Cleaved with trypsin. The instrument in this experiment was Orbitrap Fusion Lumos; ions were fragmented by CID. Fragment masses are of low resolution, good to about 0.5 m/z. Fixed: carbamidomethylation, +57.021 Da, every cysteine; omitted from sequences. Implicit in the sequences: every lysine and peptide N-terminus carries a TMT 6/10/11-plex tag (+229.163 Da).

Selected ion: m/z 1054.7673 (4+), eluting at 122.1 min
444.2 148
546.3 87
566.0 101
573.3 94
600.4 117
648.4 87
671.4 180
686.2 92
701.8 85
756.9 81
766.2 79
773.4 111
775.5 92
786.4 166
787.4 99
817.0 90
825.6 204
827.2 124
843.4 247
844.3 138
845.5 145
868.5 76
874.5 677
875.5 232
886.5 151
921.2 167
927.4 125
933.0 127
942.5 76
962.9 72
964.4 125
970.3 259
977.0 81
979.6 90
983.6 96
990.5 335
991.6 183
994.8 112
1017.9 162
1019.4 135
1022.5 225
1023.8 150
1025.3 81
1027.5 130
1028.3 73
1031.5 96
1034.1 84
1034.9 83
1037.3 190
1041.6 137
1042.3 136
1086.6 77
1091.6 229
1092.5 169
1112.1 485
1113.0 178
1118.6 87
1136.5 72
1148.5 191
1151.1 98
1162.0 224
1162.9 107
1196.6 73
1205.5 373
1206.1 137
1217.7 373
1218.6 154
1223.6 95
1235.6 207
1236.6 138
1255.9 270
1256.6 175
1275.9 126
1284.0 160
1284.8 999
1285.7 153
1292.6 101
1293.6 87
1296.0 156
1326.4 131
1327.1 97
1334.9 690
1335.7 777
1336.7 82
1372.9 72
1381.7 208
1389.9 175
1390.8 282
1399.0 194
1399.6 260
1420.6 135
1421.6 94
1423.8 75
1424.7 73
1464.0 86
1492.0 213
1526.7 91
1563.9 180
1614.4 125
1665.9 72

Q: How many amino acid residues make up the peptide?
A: The peptide has 38 residues.

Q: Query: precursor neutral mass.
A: 4215.040 Da, which is the difference m/z − 1.00728 multiplied by 4.

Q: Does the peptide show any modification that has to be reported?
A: No, there is none to report.

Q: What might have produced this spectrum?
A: VDGVADGFTGSGQQTGTSVEQTVIAQSQHHQQFLDASR
Posterior probability: 0.99
Also possible: none found

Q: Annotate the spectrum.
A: {"y8": 964.4, "y17^2+": 983.6, "y19^2+": 1112.1, "y20^2+": 1162.0, "y21^2+": 1205.5, "y22^2+": 1255.9, "y24^2+": 1334.9, "y25^2+": 1399.0, "b2": 444.2, "b4": 600.4, "b5": 671.4, "b6": 786.4, "b7": 843.4, "b8": 990.5, "b9": 1091.6, "b10": 1148.5, "b11": 1235.6, "b12": 1292.6, "b13": 1420.6, "y16^2+ or y25^3+": 933.0, "b6 isotope": 787.4, "b7 isotope": 844.3, "b8 isotope": 991.6, "b9 isotope": 1092.5, "b11 isotope": 1236.6, "b12 isotope": 1293.6, "b13 isotope": 1421.6}